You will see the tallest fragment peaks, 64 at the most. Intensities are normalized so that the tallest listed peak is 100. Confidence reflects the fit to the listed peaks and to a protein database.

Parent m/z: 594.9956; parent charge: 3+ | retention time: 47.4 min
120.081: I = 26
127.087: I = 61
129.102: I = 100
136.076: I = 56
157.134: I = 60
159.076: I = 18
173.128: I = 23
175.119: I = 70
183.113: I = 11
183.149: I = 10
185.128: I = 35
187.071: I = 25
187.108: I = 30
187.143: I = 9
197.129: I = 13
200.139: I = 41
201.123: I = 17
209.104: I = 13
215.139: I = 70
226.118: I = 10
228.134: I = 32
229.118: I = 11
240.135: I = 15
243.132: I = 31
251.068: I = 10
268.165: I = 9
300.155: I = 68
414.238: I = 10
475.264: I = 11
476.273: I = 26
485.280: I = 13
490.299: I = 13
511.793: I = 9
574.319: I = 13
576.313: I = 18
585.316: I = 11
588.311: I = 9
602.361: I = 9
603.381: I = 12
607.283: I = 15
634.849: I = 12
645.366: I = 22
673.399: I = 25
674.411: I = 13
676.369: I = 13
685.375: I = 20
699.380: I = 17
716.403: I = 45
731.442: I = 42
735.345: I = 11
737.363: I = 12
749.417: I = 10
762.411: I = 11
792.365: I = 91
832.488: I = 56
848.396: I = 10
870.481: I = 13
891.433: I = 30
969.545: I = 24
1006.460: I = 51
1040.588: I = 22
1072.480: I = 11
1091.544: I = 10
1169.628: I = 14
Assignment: IEK(+43.01)TVEAHTGAITTLR [probable, 90%]
Modified residues: carbamylation on K3; From protein: Uncharacterized protein (PTSG_07451, F2UIR8); Location: 95-110; Measured neutral mass: 1781.965 Da; Order not shown by the fragments: I1-E2, T13-L15
Peak assignments: 175.119: y1, 215.139: a2, 243.132: b2, 300.155: VEA internal, 414.238: b3, 476.273: y9-H2O^2, 485.280: y9^2, 490.299: y4, 511.793: y10-H2O^2, 576.313: y11-H2O^2, 585.316: y11^2, 603.381: y5, 634.849: y12^2, 674.411: y6, 676.369: y13-H2O^2, 685.375: y13^2, 731.442: y7, 762.411: y14-NH3^2, 832.488: y8, 969.545: y9, 1040.588: y10, 1091.544: b10-H2O, 1169.628: y11

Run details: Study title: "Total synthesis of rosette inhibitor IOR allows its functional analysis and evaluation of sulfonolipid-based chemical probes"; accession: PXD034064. The proteins had been digested by trypsin.